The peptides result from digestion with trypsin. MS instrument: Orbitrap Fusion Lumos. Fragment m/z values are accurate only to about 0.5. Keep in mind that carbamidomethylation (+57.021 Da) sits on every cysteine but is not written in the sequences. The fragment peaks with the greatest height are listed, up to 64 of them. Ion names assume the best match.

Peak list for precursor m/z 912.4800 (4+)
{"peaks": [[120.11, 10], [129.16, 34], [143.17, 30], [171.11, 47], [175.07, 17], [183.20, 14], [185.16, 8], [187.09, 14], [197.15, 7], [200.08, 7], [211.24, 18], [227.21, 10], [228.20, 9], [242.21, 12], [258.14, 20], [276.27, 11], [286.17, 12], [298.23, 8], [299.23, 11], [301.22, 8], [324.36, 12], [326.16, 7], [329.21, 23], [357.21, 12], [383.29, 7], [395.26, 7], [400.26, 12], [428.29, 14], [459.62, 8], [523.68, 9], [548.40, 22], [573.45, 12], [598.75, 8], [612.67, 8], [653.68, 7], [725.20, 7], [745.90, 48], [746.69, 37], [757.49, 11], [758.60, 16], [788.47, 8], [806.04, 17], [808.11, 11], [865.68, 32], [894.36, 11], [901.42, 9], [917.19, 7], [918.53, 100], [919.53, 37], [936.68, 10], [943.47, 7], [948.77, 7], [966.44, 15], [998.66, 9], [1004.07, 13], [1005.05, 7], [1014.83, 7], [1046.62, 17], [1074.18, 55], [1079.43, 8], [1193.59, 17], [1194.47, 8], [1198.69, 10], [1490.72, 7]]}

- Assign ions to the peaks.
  {"175.07": "y1", "548.40": "y4", "918.53": "y8", "459.62": "y8(2+)", "1046.62": "y9", "1193.59": "y10", "1490.72": "y13", "745.90": "y13(2+)", "917.19": "y16(2+)", "998.66": "y17(2+)", "1004.07": "y26(3+)", "1074.18": "y28(3+)", "171.11": "b2", "242.21": "b3", "299.23": "b4", "428.29": "b5", "1079.43": "b20(2+)", "383.29": "y3-H2O", "901.42": "y8-NH3", "1198.69": "b12-NH3", "143.17": "a2", "400.26": "a5", "120.11": "F immonium", "919.53": "y8 M+1", "1194.47": "y10 M+1"}

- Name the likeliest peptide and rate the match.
  1. VAAGEPLLAQQHIEGHYQVDPSLFKPSADFLLR (almost certain)